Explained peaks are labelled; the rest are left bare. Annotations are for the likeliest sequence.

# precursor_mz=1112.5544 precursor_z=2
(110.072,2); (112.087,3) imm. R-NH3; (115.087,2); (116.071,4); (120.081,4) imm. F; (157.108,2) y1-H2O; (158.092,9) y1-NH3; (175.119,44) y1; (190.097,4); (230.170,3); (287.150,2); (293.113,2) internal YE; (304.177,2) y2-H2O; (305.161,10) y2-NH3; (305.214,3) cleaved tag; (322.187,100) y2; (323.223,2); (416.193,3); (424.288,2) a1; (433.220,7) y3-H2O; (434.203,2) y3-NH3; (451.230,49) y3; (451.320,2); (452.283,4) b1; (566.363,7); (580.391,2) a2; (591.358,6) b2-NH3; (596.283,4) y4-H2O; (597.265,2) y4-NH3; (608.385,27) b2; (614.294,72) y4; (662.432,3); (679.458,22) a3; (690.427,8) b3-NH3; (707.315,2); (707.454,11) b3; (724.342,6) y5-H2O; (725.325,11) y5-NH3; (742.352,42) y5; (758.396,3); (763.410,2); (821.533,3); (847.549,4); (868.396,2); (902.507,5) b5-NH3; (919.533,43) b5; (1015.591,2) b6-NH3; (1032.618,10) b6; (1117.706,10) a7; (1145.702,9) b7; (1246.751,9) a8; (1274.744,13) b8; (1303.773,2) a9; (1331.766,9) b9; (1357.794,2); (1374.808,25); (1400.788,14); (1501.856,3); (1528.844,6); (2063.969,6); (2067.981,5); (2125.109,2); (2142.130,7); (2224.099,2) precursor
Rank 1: (+304.21)-FRVPDLLEGC(+47.98)QYEFR
Chance of being right: 90%
Other contenders: none
PTMs: a TMTpro tag on the N-terminus and trioxidation on C10; Error: -0.6 ppm; Intensity explained: 83%; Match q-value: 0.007; Protein match: Titin (TTN, Q8WZ42); Taxon: Homo sapiens; Residues the ladder does not order: P4-D5

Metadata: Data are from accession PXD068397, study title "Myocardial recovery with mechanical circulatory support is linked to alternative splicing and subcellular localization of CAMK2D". Organism: Homo sapiens. Proteolytic enzyme: trypsin. The spectra were recorded on Q Exactive HF-X. Charge deconvolution was applied to those fragments whose charge was readable.